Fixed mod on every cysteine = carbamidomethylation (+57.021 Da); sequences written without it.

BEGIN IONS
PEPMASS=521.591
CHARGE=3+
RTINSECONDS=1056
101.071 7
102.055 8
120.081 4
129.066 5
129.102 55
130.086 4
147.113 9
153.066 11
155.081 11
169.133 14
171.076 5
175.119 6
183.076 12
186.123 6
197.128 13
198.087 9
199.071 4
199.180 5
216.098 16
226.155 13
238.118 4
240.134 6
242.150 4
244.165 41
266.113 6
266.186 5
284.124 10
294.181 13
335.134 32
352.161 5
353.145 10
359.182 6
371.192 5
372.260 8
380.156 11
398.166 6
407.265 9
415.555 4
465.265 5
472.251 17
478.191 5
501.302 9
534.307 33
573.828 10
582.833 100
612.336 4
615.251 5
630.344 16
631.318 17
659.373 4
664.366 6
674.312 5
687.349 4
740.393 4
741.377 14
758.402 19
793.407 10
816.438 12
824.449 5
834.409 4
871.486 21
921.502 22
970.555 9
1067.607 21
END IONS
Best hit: W[Trp->Kynurenin]RGSLTEQEPAER (very weak)
Explained peaks: 175.119 (y1), 472.251 (y4), 834.409 (b7), 687.349 (b6-H2O), 101.071 (Imm-Q), 102.055 (Imm-E)

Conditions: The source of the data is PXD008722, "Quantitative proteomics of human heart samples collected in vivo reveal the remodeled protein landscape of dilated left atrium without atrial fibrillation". The sample was prepared from Homo sapiens. Experimental condition: material: right atrium biopsy; clinical group: mitral valve regurgitation; fraction: 9. Protein cleavage by trypsin. The fragmentation method was HCD, and the measurements were made on Q Exactive.